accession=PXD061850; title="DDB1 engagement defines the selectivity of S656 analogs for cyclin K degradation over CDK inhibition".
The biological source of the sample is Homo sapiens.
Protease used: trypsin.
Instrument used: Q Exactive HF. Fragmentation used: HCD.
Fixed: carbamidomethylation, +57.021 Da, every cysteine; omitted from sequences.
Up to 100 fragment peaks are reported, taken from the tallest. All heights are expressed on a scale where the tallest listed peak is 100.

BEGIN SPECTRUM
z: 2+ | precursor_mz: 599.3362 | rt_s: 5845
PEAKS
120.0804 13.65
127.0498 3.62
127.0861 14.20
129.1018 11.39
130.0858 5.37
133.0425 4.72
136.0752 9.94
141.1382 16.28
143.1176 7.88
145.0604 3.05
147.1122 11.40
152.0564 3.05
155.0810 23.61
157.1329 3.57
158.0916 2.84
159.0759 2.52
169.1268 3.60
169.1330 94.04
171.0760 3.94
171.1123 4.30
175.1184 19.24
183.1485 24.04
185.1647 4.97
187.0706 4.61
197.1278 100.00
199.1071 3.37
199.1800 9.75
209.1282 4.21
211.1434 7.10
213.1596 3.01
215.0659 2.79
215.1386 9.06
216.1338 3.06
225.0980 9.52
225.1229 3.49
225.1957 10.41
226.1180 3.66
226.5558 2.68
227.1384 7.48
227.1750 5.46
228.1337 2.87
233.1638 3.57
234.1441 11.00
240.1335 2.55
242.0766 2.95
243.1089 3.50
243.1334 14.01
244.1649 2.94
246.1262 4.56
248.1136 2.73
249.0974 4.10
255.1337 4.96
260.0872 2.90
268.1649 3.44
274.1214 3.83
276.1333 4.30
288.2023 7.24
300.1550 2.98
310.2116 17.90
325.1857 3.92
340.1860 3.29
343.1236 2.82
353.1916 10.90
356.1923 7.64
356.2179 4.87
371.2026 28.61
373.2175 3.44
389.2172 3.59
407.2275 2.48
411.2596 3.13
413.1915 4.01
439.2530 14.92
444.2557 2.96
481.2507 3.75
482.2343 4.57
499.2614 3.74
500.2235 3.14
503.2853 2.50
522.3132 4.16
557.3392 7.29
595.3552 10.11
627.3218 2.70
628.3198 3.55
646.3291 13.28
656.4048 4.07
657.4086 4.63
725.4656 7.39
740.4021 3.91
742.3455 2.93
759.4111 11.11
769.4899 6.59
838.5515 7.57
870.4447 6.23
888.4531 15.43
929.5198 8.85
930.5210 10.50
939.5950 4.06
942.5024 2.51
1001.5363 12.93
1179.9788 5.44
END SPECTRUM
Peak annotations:
147.1122 → y1 +K
234.1441 → y2 +S
371.2026 → y3 +H
499.2614 → y4 +Q
646.3291 → y5 +F
759.4111 → y6 +I
888.4531 → y7 +E
1001.5363 → y8 +L
197.1278 → b2 +(+26)-VA
310.2116 → b3 +L
439.2530 → b4 +E
129.1018 → y1-H2O
130.0858 → y1-NH3
216.1338 → y2-H2O
353.1916 → y3-H2O
481.2507 → y4-H2O
482.2343 → y4-NH3
628.3198 → y5-H2O
870.4447 → y7-H2O
169.1330 → a2
411.2596 → a4
215.1386 → int(LE-CO)
225.0980 → int(HS)
225.1229 → int(LE-H2O)
243.1334 → int(LE)
276.1333 → int(FQ)
356.2179 → int(LEI)
389.2172 → int(IFQ)
413.1915 → int(FQH)
500.2235 → int(FQHS)
503.2853 → int(LEIF)
120.0804 → immonium F
Call: (+26)-VALEIFQHSK (highly likely, 90%)
Mods: an acetaldehyde adduct on the N-terminus
Monoisotopic mass: 1196.6554 Da
Precursor mass error: +2.1 ppm
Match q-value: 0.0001
From protein: Large ribosomal subunit protein mL39 (MRPL39, Q9NYK5)
Location: 225-234
Protein's organism: Homo sapiens
Neutral mass: 1196.658 Da
Order not fixed by the main ion series: V1-A2